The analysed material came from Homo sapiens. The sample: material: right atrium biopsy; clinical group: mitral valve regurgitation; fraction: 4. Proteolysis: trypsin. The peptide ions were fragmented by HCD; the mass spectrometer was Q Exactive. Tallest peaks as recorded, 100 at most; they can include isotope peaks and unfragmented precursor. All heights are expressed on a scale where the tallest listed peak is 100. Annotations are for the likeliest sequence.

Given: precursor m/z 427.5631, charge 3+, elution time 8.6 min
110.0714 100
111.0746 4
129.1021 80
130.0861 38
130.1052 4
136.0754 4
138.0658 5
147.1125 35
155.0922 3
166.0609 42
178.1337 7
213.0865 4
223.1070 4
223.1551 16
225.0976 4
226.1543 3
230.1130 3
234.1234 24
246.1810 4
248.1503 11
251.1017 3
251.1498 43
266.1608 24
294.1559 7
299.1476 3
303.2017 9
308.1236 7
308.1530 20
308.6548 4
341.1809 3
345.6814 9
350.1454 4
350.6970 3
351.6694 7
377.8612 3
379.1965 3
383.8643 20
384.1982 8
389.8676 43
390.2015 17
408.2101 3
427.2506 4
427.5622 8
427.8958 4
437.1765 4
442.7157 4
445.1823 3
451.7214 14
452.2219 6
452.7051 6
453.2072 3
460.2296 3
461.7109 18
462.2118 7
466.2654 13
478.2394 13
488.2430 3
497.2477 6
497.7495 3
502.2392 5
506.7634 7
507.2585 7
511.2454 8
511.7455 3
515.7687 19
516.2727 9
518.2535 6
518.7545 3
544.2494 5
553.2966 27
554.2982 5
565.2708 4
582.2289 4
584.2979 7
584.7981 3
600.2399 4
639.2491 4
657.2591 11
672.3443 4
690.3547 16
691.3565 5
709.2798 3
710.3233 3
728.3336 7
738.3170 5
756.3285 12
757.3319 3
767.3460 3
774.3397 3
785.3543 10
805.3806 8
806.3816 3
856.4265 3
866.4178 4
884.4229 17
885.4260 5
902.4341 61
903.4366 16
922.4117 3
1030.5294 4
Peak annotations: 110.0714: immonium H; 111.0746: immonium H 13C; 129.1021: y1-H2O; 130.0861: y1-NH3; 130.1052: y1-H2O 13C; 136.0754: immonium Y; 147.1125: y1; 213.0865: int(PD); 223.1070: int(SY-CO); 223.1551: a2; 225.0976: int(HS); 226.1543: int(KP); 246.1810: y2; 251.1017: int(SY); 251.1498: b2; 266.1608: int(HK); 303.2017: y3; 308.1236: int(SYG); 341.1809: int(KPD); 345.6814: y6^2; 350.1454: int(PDH); 389.8676: y10^3; 390.2015: y10^3 13C; 408.2101: b7^2; 427.5622: p^3; 427.8958: p^3 13C; 437.1765: int(PDHS); 442.7157: y8-H2O^2; 445.1823: int(HSYG); 451.7214: y8^2; 452.2219: y8^2 13C; 466.2654: y4; 478.2394: int(HKPD); 506.7634: y9-H2O^2; 507.2585: y9-NH3^2; 515.7687: y9^2; 516.2727: y9^2 13C; 518.2535: b9^2; 518.7545: b9^2 13C; 553.2966: y5; 554.2982: y5 13C; 584.2979: y10^2; 584.7981: y10^2 13C; 600.2399: int(PDHSY); 657.2591: int(PDHSYG); 672.3443: y6-H2O; 690.3547: y6; 691.3565: y6 13C; 805.3806: y7; 806.3816: y7 13C; 884.4229: y8-H2O; 885.4260: y8-H2O 13C; 902.4341: y8; 903.4366: y8 13C; 1030.5294: y9
Rank 1: IHKPDHSYGVK
ID confidence: 99%
Modified residues: none
Elemental formula: C58H89N17O16
Monoisotopic mass: 1279.6673 Da
Error: +0.1 ppm
Explained intensity: 71%
Protein match: Collagen alpha-6(VI) chain (COL6A6, A6NMZ7)
Position in protein: 2147-2157
Neutral mass: 1279.667 Da